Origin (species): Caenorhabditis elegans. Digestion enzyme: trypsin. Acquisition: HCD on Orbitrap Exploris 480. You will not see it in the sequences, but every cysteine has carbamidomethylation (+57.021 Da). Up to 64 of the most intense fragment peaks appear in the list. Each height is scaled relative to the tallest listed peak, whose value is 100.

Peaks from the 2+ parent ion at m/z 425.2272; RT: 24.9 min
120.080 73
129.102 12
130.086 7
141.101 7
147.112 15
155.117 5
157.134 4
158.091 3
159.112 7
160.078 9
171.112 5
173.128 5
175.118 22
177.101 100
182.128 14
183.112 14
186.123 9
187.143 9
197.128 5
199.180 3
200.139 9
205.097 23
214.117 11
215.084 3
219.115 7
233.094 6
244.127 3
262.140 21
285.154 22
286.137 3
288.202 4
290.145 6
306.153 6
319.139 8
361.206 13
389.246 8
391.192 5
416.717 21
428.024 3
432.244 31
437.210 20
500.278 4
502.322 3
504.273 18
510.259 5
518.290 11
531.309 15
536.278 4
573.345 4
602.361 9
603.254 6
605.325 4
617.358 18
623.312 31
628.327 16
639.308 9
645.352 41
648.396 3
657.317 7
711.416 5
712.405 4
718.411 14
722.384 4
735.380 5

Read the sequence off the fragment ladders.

At charge 2+, a precursor m/z of 425.2272 gives a neutral mass of 848.440 Da.

y ladder, read from the C-terminal end, beginning with water plus a proton (19.018):
y1 147.112: +128.094 = K
y2 262.140: +115.028 = D
y3 361.206: +99.066 = V
y4 432.244: +71.038 = A
y5 531.309: +99.065 = V
y6 645.352: +114.043 = N
Step from the last y ion to MH+: 204.10 = a gap that may be F + G (this step gives no order)

b ladder (N-terminus first), start = proton (1.007):
b2 205.097: +204.090 = a gap that may be F + G (this step gives no order)
b3 319.139: +114.042 = N

These steps get as far as {204.090}NVAVDK, leaving the gaps open.

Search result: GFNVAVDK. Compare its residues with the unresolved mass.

204.090: GF, 204.090 by calculation
The peptide's calculated mass is 848.439 Da.

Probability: 99%
Explained peaks: 147.11 -> y(1) +K; 262.14 -> y(2) +D; 361.21 -> y(3) +V; 432.24 -> y(4) +A; 531.31 -> y(5) +V; 645.35 -> y(6) +N; 205.10 -> b(2) +GF; 319.14 -> b(3) +N; 129.10 -> y(1)-H2O; 130.09 -> y(1)-NH3; 244.13 -> y(2)-H2O; 628.33 -> y(6)-NH3; 177.10 -> a(2); 416.72 -> prec-NH3++; 171.11 -> int. VA; 186.12 -> int. NV-CO; 214.12 -> int. NV; 285.15 -> int. NVA; 286.14 -> int. AVD; 120.08 -> imm(F)